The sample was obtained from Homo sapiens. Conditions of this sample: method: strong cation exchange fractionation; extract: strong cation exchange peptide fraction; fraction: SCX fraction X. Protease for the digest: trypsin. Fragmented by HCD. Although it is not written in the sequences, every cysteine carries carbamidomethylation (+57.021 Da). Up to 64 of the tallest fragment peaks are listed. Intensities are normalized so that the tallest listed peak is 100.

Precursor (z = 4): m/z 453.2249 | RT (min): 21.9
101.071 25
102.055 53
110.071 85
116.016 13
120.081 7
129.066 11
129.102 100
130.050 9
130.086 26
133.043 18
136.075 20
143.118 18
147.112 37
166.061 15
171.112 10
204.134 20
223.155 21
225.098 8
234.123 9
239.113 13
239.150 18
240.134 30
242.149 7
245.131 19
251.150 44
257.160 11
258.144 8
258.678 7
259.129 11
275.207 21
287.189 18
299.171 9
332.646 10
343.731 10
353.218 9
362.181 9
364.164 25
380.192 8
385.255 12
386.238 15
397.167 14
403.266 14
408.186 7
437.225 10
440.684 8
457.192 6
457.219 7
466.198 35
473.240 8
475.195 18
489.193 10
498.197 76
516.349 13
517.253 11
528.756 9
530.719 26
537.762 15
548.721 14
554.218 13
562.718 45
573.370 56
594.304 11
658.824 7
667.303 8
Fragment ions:
| m/z | ion |
|---|---|
| 147.112 | y1 |
| 275.207 | y2 |
| 403.266 | y3 |
| 516.349 | y4 |
| 258.678 | y4++ |
| 573.370 | y5 |
| 287.189 | y5++ |
| 343.731 | y6++ |
| 251.150 | b2 |
| 380.192 | b3 |
| 517.253 | b4 |
| 259.129 | b4++ |
| 332.646 | b5++ |
| 397.167 | b6++ |
| 440.684 | b7++ |
| 498.197 | b8++ |
| 562.718 | b9++ |
| 129.102 | y1-H2O |
| 130.086 | y1-NH3 |
| 385.255 | y3-H2O |
| 386.238 | y3-NH3 |
| 362.181 | b3-H2O |
| 489.193 | b8-H2O++ |
| 223.155 | a2 |
| 437.225 | precursor-CH4SO++++ |
| 143.118 | int. LG-CO |
| 171.112 | int. LG |
| 242.149 | int. LQ |
| 257.160 | int. QK |
| 299.171 | int. GLQ |
| 101.071 | imm Q |
| 102.055 | imm E |
| 110.071 | imm H |
Proposed peptides:
1. HIEHM[+15.9949]ESDELGLQKK | 0.99
PTMs: oxidation on M5
Theoretical neutral mass: 1808.8727 Da
Protein: E3 ubiquitin-protein ligase BRE1B (RNF40, O75150)
Position in protein: 426-440
Species: Homo sapiens
Observed mass: 1808.870 Da